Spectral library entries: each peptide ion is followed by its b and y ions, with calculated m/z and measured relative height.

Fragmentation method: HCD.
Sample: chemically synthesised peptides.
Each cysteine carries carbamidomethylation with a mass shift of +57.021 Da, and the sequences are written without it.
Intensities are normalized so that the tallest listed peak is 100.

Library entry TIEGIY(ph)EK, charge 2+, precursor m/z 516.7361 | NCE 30
147.113	8	y1
215.139	78	b2
276.155	9	y2
316.638	1	y4++
344.182	6	b3
401.203	3	b4
466.212	1	y7++
519.185	58	y3
632.269	14	y4
689.291	100	y5
818.333	86	y6
931.417	6	y7

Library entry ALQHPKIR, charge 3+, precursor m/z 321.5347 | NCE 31
175.119	31	y1
185.128	2	b2
257.179	7	y4++
288.203	6	y2
325.708	15	y5++
389.738	1	y6++
416.298	8	y3
446.280	4	y7++
513.351	100	y4
650.410	13	y5

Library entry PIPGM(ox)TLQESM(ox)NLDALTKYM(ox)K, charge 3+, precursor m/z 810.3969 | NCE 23
211.144	23	b2
435.741	5	y7++
457.212	2	y3
686.354	5	y5
723.852	2	y12++
799.438	2	y6
852.403	5	y14++
870.475	5	y7
959.468	5	y16++
985.502	10	y8
1061.497	5	y18++
1110.023	100	y19++

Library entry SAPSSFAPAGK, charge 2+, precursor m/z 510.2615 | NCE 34
147.113	8	y1
159.076	17	b2
204.134	19	y2
275.171	5	y3
372.224	100	y4
431.227	89	y9++
443.261	28	y5
590.330	24	y6
677.362	65	y7
764.394	99	y8
861.446	23	y9

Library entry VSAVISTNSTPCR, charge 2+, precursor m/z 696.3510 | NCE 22
258.145	21	b3
357.213	54	b4
432.202	50	y3
470.297	33	b5
518.248	8	y9++
533.250	12	y4
567.782	8	y10++
603.301	8	y11++
620.282	17	y5
734.325	17	y6
835.373	25	y7
859.452	4	b9
922.405	100	y8
960.500	8	b10
1035.489	75	y9
1134.557	8	y10

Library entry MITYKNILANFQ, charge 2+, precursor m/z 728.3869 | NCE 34
147.076	100	y1
245.132	32	b2
294.145	81	y2
346.180	16	b3
408.188	6	y3
637.338	6	b5
751.381	22	b6
819.436	3	y7
864.465	23	b7
977.549	9	b8
1048.586	11	b9
1162.629	9	b10
1211.642	6	y10

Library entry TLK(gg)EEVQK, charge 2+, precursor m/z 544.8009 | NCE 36
147.113	32	y1
215.139	22	b2
275.171	23	y2
374.240	22	y3
437.735	12	y6++
457.277	26	b3
494.277	15	y7++
503.282	26	y4
586.320	2	b4
632.325	66	y5
715.362	5	b5
814.430	4	b6
874.463	100	y6
987.547	10	y7

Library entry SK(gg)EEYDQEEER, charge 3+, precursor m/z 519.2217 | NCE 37
175.119	48	y1
304.162	56	y2
330.177	26	b2
433.204	78	y3
459.220	22	b3
562.247	100	y4
588.262	31	b4
690.305	42	y5
751.326	11	b5
805.332	27	y6
866.353	5	b6
968.396	5	y7

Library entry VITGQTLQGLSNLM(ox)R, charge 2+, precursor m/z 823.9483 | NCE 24
175.119	10	y1
213.160	25	b2
314.207	12	b3
322.154	13	y2
371.229	2	b4
435.238	9	y3
499.287	16	b5
549.281	17	y4
574.808	2	y10++
600.335	21	b6
636.313	54	y5
638.838	5	y11++
667.348	10	y12++
713.419	15	b7
717.872	66	y13++
749.397	14	y6
774.414	7	y14++
806.419	100	y7
841.478	18	b8
898.499	8	b9
934.477	68	y8
1011.583	12	b10
1047.562	35	y9
1098.615	3	b11
1148.609	37	y10
1212.658	2	b12
1276.668	7	y11
1325.742	3	b13
1333.689	15	y12
1434.737	22	y13
1472.778	2	b14

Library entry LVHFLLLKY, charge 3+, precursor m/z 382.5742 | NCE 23
182.081	10	y1
212.134	1	y3++
213.160	2	b2
249.147	2	b4++
268.676	6	y4++
305.689	5	b5++
310.176	22	y2
325.218	1	y5++
350.219	17	b3
362.231	2	b6++
398.752	2	y6++
423.260	39	y3
467.281	32	y7++
497.287	23	b4
516.816	100	y8++
536.344	35	y4
610.371	35	b5
649.428	6	y5
723.455	16	b6
796.497	12	y6
836.539	2	b7